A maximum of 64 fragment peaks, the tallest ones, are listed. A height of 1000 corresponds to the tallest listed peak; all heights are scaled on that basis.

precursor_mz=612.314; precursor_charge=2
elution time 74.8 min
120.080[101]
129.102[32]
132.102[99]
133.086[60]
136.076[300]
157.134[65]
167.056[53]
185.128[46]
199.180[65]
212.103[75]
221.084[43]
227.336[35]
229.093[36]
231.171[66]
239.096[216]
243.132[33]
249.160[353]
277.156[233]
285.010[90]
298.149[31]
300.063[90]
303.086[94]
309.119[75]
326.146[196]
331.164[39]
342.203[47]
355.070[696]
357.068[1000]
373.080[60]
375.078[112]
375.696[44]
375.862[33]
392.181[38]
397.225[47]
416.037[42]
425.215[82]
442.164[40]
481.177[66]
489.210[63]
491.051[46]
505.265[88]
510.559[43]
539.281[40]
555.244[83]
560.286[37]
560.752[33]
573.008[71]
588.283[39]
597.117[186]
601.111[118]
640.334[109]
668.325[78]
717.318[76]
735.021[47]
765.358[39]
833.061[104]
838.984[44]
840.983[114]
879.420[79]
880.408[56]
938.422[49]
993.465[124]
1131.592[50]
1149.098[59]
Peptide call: YLLDYPNNVL - 99%
Modified residues: none; Calculated monoisotopic mass: 1222.6234 Da; Intensity explained: 30%; Bond coverage: 6 of 9; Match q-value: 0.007; Organism: Homo sapiens; Neutral mass: 1222.613 Da; Residues the ladder does not order: Y1-L2, L3-D4, P6-N7
Fragment ions: 132.102 (y1), 136.076 (imm(Y)), 231.171 (y2), 249.160 (a2), 277.156 (b2), 326.146 (int. PNN), 342.203 (int. LLD), 392.181 (int. LDY), 425.215 (int. PNNV), 489.210 (int. YPNN), 505.265 (b4), 539.281 (y5-NH3), 640.334 (a5), 668.325 (b5), 879.420 (b7), 993.465 (b8)

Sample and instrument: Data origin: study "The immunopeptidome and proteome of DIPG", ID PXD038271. The sample was prepared from Homo sapiens. The sample: strain: SU-DIPG35; material: cultured cells; health: diffuse intrinsic pontine glioma; medium: tumor stem medium; extract: HLA-A2 peptide pull-down (BB7.2); method: Q Exactive Plus, nanoLC-MS/MS DDA. The workflow contained no protease digestion step.